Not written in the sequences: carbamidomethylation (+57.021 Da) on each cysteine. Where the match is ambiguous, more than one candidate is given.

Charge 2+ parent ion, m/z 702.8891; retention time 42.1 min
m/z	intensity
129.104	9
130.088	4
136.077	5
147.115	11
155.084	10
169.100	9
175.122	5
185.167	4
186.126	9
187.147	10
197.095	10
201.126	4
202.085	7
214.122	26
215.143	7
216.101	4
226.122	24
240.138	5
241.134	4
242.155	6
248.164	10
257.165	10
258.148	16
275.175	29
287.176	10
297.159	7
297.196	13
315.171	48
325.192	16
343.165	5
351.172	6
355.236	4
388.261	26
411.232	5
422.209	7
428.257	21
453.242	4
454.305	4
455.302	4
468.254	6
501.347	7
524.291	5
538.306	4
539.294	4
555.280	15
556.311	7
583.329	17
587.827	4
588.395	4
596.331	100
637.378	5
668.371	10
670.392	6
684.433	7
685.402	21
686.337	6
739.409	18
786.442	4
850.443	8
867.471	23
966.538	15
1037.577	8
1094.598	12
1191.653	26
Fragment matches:
y1 +K	147.12
y2 +T	248.16
y3 +Y	411.23
y4 +G	468.25
y5 +S	555.28
y6 +I	668.37
y7 +A	739.41
y8 +Q	867.47
y9 +V	966.54
y10 +A	1037.58
y11 +G	1094.60
y12 +P	1191.65
y12++	596.33
b2 +VN	214.12
b6	538.31
y1-H2O	129.10
y1-NH3	130.09
y8-NH3	850.44
y11-NH3++	539.29
b2-NH3	197.10
b4-NH3	351.17
b5-NH3	422.21
a2	186.13
internal-PG	155.08
internal-IS	201.13
internal-PGA	226.12
internal-ISG-H2O	240.14
internal-ISG	258.15
internal-PGAV	325.19
internal-PGAVQA	524.29
Y immonium	136.08
Hits:
1. VNPGAVQAISGYTK, confident, 99%
PTMs: none | Monoisotopic mass: 1403.7409 Da | Precursor mass error: +16.2 ppm | Intensity explained: 56% | Bonds covered: 12 of 13 | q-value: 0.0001 | Observed mass: 1403.764 Da | Residues whose order the peaks leave open: V1-N2

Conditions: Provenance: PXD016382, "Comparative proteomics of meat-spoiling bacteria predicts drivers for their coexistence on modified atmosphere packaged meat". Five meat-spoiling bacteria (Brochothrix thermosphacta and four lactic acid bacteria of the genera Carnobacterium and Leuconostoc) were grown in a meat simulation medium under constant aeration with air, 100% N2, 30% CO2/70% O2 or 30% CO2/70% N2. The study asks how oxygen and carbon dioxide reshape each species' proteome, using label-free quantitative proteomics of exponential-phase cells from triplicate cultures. Sample conditions: material: bacterial cells; medium: meat simulation medium; time: exponential growth phase. The proteins had been digested by trypsin. Instrument and fragmentation method: Q Exactive HF-X, HCD.